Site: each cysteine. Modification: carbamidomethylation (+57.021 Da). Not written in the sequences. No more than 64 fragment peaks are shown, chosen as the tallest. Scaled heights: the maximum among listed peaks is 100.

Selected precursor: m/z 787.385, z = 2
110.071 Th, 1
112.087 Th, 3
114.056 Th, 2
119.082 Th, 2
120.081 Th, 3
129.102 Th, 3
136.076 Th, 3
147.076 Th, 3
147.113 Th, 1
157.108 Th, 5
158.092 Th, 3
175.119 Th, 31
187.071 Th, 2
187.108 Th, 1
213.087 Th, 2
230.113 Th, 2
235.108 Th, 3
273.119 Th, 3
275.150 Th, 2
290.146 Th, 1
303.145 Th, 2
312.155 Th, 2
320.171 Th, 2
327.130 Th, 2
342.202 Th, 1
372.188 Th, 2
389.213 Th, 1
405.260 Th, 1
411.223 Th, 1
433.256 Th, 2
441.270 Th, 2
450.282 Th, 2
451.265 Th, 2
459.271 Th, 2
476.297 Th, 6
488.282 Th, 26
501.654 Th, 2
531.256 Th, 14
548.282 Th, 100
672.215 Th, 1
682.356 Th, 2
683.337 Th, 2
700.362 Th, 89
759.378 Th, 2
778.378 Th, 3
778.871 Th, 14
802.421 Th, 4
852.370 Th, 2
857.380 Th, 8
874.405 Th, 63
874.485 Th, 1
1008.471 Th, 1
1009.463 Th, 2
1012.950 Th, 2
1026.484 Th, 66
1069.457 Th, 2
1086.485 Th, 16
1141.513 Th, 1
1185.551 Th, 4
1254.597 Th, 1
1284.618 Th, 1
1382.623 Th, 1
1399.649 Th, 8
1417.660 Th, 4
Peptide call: RYLDPNDPDVVDR
Confidence: high, 99%
Formula: C67H104N20O24
Calculated mass: 1572.7532 Da
Explained intensity: 91%
Bonds covered: 10 of 12
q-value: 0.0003
Cleavage: one end was not made by the enzyme
Annotated peaks:
110.071 Th, 1 = unassigned
112.087 Th, 3 = R-NH3 immonium
114.056 Th, 2 = unassigned
119.082 Th, 2 = unassigned
120.081 Th, 3 = unassigned
129.102 Th, 3 = unassigned
136.076 Th, 3 = Y immonium
147.076 Th, 3 = unassigned
147.113 Th, 1 = unassigned
157.108 Th, 5 = y1-H2O
158.092 Th, 3 = y1-NH3
175.119 Th, 31 = y1
187.071 Th, 2 = unassigned
187.108 Th, 1 = unassigned
213.087 Th, 2 = int. DP
230.113 Th, 2 = unassigned
235.108 Th, 3 = unassigned
273.119 Th, 3 = y2-NH3
275.150 Th, 2 = unassigned
290.146 Th, 1 = y2
303.145 Th, 2 = b2-NH3
312.155 Th, 2 = int. PDV
320.171 Th, 2 = b2
327.130 Th, 2 = int. DPN
342.202 Th, 1 = unassigned
372.188 Th, 2 = y3-NH3
389.213 Th, 1 = y3
405.260 Th, 1 = a3
411.223 Th, 1 = int. PDVV
433.256 Th, 2 = b3
441.270 Th, 2 = unassigned
450.282 Th, 2 = unassigned
451.265 Th, 2 = unassigned
459.271 Th, 2 = unassigned
476.297 Th, 6 = unassigned
488.282 Th, 26 = y4
501.654 Th, 2 = unassigned
531.256 Th, 14 = b4-NH3
548.282 Th, 100 = b4
672.215 Th, 1 = unassigned
682.356 Th, 2 = y6-H2O
683.337 Th, 2 = y6-NH3
700.362 Th, 89 = y6
759.378 Th, 2 = b6
778.378 Th, 3 = precursor-H2O²⁺
778.871 Th, 14 = precursor-NH3²⁺
802.421 Th, 4 = unassigned
852.370 Th, 2 = unassigned
857.380 Th, 8 = b7-NH3
874.405 Th, 63 = b7
874.485 Th, 1 = unassigned
1008.471 Th, 1 = y9-H2O
1009.463 Th, 2 = y9-NH3
1012.950 Th, 2 = unassigned
1026.484 Th, 66 = y9
1069.457 Th, 2 = b9-NH3
1086.485 Th, 16 = b9
1141.513 Th, 1 = y10
1185.551 Th, 4 = b10
1254.597 Th, 1 = y11
1284.618 Th, 1 = b11
1382.623 Th, 1 = b12-NH3
1399.649 Th, 8 = b12
1417.660 Th, 4 = y12

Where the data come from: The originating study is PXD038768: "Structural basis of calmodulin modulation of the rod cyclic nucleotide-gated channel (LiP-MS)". Sample from Bos taurus. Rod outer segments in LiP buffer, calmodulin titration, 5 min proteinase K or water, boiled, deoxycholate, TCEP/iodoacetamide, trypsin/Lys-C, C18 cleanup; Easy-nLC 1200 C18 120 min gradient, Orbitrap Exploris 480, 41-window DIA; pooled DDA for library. Sample conditions: material: rod outer segment membranes. Digestion protease: trypsin. These are HCD spectra acquired on Orbitrap Exploris 480.